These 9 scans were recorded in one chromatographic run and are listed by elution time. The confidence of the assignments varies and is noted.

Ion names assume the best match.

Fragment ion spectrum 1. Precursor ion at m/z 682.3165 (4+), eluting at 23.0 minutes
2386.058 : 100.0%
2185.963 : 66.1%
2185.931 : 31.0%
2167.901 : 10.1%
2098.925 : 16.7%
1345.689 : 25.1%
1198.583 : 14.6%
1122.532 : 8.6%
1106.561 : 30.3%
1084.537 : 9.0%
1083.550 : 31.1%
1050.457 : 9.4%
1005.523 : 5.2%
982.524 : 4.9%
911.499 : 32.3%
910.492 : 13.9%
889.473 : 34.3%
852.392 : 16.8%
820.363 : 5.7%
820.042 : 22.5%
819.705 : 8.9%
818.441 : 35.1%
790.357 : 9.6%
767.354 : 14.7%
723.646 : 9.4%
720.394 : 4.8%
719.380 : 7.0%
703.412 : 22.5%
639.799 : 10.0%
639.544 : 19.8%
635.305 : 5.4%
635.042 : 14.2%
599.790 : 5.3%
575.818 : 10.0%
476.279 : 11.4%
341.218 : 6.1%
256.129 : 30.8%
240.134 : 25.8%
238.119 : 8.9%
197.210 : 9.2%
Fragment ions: 2386.058: y23; 2185.963: y21; 818.441: y7; 889.473: y8; 1083.550: y10; 256.129: int(PAS); 703.412: y6; 820.042: y24^3+ iso1; 2098.925: y20; 476.279: y4; 819.705: y24^3+; 238.119: int(PAS-H2O)
Ranked matches:
  ATPASLSGEDHTN[Ammonia-loss]GHANGHADNLSTLR - 0.15
  ATPASLSGEDHTNGHAN[Ammonia-loss]GHADNLSTLR - 0.15

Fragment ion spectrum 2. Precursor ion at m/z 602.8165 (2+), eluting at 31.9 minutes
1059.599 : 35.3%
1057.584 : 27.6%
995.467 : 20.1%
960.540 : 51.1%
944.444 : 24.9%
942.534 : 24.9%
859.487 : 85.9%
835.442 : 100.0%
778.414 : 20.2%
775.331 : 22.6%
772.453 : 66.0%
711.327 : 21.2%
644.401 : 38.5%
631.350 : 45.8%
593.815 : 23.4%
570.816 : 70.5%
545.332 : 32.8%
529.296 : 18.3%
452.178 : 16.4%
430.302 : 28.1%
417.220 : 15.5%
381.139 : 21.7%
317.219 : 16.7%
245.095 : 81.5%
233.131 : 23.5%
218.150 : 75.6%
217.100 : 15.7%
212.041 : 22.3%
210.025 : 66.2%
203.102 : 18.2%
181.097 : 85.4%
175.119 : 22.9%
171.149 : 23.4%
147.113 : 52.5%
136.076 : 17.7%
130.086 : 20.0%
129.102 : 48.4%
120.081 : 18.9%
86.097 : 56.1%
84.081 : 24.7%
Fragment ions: 859.487: y9; 181.097: b2-CH4SO; 245.095: b2; 218.150: y2; 570.816: parent-CH4SO^2+; 772.453: y8; 86.097: immonium L/I; 147.113: y1; 960.540: y10; 129.102: y1-H2O; 644.401: y6; 545.332: y5; 430.302: y4; 1057.584: y11; 942.534: y10-H2O; 84.081: immonium K-NH3; 593.815: parent-H2O^2+; 775.331: b8; 711.327: b8-CH4SO; 130.086: y1-NH3; 529.296: y11^2+; 317.219: y3; 217.100: a2
Ranked matches:
  M[Oxidation]PTSGAVDLVAK - 0.99
Mass error: +1.3 ppm | Termini: one end was not made by the enzyme

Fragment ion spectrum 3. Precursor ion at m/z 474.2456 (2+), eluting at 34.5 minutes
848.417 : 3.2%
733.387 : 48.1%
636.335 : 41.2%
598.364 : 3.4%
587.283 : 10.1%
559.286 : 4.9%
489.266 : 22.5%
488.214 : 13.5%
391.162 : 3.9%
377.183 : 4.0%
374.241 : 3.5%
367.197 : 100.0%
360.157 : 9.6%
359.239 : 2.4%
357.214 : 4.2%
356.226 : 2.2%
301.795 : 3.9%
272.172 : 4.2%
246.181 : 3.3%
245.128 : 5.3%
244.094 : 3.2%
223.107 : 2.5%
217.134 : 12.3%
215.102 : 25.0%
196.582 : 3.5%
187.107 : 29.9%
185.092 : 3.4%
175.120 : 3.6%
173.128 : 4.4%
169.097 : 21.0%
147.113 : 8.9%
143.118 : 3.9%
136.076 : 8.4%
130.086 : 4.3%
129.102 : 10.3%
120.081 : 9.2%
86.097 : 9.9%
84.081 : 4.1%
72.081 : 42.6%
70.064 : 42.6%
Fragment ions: 367.197: y6^2+; 733.387: y6; 70.064: immonium P; 72.081: immonium V; 636.335: y5; 187.107: a2; 215.102: b2; 489.266: y4; 488.214: int(PFDQ); 217.134: int(PF-CO); 129.102: y1-H2O; 587.283: int(PFDQV); 360.157: int(DPF); 120.081: immonium F; 147.113: y1; 245.128: int(PF); 130.086: y1-NH3; 357.214: y3-NH3; 84.081: immonium K-NH3; 391.162: int(FDQ); 374.241: y3; 246.181: y2; 848.417: y7; 244.094: int(DQ); 356.226: y3-H2O
Ranked matches:
  VDPFDQVK - 0.99
Mass error: +0.7 ppm | Termini: one end was not made by the enzyme

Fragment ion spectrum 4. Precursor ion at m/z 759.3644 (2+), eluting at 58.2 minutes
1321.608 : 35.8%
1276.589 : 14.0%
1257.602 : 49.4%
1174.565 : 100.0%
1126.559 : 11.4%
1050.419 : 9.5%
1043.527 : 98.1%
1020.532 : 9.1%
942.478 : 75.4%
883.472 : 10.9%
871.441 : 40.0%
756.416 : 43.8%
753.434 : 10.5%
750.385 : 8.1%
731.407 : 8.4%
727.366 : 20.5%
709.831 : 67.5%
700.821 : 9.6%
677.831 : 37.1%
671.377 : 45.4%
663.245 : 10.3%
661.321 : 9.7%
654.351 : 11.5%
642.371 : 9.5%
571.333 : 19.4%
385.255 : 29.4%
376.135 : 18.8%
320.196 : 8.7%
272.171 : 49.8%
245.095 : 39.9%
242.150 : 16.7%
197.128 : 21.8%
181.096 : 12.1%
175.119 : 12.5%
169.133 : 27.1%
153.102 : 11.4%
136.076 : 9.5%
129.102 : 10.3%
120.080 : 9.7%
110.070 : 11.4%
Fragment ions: 1174.565: y10; 1043.527: y9; 942.478: y8; 709.831: y12^2+; 272.171: y2; 1257.602: y11-CH4SO; 756.416: y6; 871.441: y7; 245.095: int(PM[Oxidation]); 677.831: y12-CH4SO^2+; 1321.608: y11; 385.255: y3; 169.133: a2; 197.128: b2; 727.366: parent-CH4SO^2+; 571.333: y4; 376.135: int(PM[Oxidation]M); 175.119: y1; 663.245: int(PM[Oxidation]MTAD); 700.821: y12-H2O^2+; 642.371: y5
Ranked matches:
  VPM[Oxidation]MTADNAWLPR - 0.95
Mass error: -1.6 ppm | Termini: one end was not made by the enzyme

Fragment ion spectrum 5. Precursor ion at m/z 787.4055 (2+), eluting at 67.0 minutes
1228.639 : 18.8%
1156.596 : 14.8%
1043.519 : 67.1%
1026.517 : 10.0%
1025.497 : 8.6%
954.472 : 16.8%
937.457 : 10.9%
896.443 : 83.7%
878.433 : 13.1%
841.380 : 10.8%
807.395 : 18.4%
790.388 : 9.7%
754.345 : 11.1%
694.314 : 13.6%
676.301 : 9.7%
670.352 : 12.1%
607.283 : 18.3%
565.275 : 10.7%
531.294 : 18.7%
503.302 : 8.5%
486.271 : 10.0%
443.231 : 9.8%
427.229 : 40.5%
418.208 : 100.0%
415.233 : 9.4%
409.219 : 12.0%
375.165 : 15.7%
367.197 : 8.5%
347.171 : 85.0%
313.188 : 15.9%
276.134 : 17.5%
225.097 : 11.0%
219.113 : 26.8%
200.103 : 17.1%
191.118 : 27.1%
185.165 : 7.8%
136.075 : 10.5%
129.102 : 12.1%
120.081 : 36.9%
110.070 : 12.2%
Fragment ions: 418.208: b4; 347.171: b3; 896.443: y9; 1043.519: y10; 427.229: y4; 120.081: immonium F; 191.118: a2; 219.113: b2; 531.294: b5; 607.283: int(PEGSVH); 276.134: int(FQ); 200.103: int(QA); 313.188: int(QAI); 1156.596: y11; 878.433: y9-H2O; 110.070: immonium H; 670.352: y7; 409.219: y4-H2O; 225.097: int(HS); 1025.497: y10-H2O
Ranked matches:
  AFQAIFPEGSVHSLA - 0.99
Mass error: +1.8 ppm | Termini: one end was not made by the enzyme

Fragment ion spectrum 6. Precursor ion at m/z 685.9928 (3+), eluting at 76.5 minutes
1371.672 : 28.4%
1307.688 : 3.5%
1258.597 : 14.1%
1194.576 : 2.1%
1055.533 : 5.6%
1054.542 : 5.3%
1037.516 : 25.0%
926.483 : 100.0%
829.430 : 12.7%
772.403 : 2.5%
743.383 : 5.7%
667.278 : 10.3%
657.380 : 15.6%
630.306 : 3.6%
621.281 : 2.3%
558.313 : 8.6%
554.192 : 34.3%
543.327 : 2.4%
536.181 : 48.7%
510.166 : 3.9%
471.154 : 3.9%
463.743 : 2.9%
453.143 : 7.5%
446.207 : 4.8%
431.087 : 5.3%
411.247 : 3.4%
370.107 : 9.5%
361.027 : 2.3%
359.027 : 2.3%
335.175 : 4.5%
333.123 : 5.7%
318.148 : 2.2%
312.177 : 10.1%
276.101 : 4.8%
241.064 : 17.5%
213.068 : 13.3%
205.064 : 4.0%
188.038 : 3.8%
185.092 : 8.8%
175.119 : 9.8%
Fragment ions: 926.483: y8; 554.192: b5-H2O; 1371.672: y12; 1037.516: y9-NH3; 241.064: b2; 657.380: y5; 1258.597: y11; 213.068: a2; 829.430: y7; 667.278: b6-H2O; 312.177: y2; 175.119: y1; 370.107: b3; 558.313: y4; 453.143: b4-H2O; 333.123: int(GM[Oxidation]Q); 1054.542: y9; 446.207: int(LGM[Oxidation]Q); 276.101: int(M[Oxidation]Q); 205.064: int(GM[Oxidation]); 471.154: b4; 1307.688: y12-CH4SO; 411.247: y3; 463.743: y8^2+; 772.403: y6; 318.148: int(LGM[Oxidation])
Ranked matches:
  C[Pyro-carbamidomethyl]PETTILGM[Oxidation]QPGDVFVHR - 0.75

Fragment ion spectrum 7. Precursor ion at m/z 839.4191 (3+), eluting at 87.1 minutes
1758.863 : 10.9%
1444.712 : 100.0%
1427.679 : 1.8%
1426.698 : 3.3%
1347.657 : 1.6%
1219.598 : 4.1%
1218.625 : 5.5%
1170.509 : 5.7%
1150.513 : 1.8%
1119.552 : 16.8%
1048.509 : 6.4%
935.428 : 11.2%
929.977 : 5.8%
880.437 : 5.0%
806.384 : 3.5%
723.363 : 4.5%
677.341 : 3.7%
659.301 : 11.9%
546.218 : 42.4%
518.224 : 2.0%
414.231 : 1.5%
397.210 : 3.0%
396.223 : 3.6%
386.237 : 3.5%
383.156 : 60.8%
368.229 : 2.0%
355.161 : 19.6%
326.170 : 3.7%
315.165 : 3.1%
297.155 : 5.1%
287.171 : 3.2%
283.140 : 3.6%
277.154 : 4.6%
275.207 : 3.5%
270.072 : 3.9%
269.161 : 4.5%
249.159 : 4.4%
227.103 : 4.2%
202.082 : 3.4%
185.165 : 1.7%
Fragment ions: 1444.712: y13; 383.156: b4; 546.218: b5; 355.161: a4; 1119.552: y10; 659.301: b6; 935.428: y8; 1758.863: y17; 1048.509: y9; 1218.625: y11; 277.154: int(IY); 249.159: int(IY-CO); 227.103: int(PE); 270.072: b3; 326.170: int(PEV); 677.341: y6; 275.207: y2; 806.384: y7; 202.082: int(GGS); 1426.698: y13-H2O; 315.165: int(GGSI); 397.210: int(PEVA); 518.224: a5; 1427.679: y13-NH3; 1347.657: y12
Ranked matches:
  DN[Ammonia-loss]GIYLVGGSIPEVAIEEGTEDKK - 0.70

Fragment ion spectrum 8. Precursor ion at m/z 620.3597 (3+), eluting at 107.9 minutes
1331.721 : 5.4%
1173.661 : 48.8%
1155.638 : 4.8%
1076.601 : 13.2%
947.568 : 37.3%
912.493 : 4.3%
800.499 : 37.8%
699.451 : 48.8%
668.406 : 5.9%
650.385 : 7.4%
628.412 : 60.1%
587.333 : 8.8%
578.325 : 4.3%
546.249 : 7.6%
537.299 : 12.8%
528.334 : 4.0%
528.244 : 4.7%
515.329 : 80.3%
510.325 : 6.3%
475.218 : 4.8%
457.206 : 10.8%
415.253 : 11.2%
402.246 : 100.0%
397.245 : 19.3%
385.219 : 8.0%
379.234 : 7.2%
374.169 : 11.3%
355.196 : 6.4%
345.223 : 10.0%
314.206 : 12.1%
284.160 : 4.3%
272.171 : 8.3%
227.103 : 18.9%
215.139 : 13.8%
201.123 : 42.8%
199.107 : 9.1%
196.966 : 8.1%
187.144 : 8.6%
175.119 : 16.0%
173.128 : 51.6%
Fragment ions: 402.246: y4; 515.329: y5; 628.412: y6; 173.128: a2; 699.451: y7; 1173.661: y11; 201.123: b2; 800.499: y8; 947.568: y9; 397.245: b4-H2O; 227.103: int(PE); 175.119: y1; 215.139: int(LT); 1076.601: y10; 314.206: b3; 374.169: int(PEF); 415.253: b4; 345.223: y3; 199.107: int(PE-CO); 587.333: y11^2+; 187.144: int(LT-CO); 385.219: y4-NH3; 510.325: b5-H2O; 668.406: b7-H2O; 1331.721: y13; 475.218: int(PEFT); 1155.638: y11-H2O; 912.493: b9; 578.325: y11-H2O^2+; 528.334: b5
Ranked matches:
  SLLTLSAPEFTALIGGLR - 0.99
Mass error: +0.5 ppm | Termini: one end was not made by the enzyme

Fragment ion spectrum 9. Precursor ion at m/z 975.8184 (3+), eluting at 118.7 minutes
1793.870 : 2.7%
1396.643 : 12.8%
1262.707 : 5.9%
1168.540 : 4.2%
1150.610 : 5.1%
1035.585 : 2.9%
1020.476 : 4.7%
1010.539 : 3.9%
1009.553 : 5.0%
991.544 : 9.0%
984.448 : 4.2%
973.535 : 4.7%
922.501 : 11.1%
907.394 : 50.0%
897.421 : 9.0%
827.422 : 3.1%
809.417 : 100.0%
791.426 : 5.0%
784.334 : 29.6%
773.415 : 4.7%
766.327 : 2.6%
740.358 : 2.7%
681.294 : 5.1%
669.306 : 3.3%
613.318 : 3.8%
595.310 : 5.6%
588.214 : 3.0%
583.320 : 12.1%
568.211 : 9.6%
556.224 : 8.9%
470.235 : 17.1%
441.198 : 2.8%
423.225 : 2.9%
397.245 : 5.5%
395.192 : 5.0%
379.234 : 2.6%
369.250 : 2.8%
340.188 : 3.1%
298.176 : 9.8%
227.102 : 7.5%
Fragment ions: 809.417: y7-H3PO4; 907.394: y7; 470.235: y4-H3PO4; 583.320: y5-H3PO4; 922.501: y8-H3PO4; 298.176: b3; 568.211: y4; 991.544: b10-H2O; 556.224: int(PVDED); 227.102: int(PE); 397.245: b4; 681.294: y5; 1150.610: y10-H3PO4; 791.426: b8-H2O; 1009.553: b10; 1020.476: y8; 613.318: int(PESVSL); 669.306: int(PVDEDL); 340.188: int(LPE); 423.225: int(PVPE); 1035.585: y9-H3PO4; 441.198: int(PVDE); 369.250: a4; 379.234: b4-H2O
Ranked matches:
  SLPVPESVSLPVDEDLDLLPELPES[Phospho]R - 0.85
Mass error: +0.9 ppm

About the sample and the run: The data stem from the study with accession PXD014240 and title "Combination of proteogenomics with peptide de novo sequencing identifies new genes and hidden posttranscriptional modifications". The analysed material came from Sordaria macrospora. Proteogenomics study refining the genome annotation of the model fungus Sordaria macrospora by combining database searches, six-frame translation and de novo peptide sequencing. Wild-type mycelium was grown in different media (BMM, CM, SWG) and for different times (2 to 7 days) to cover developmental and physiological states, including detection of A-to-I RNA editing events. Sample details: strain: R19027 (wild type); genotype: wild type; genome: PRJNA391581; material: mycelium; time: 7 days; medium: BMM liquid medium; method: trypsin digestion, pH 8. Enzyme: trypsin.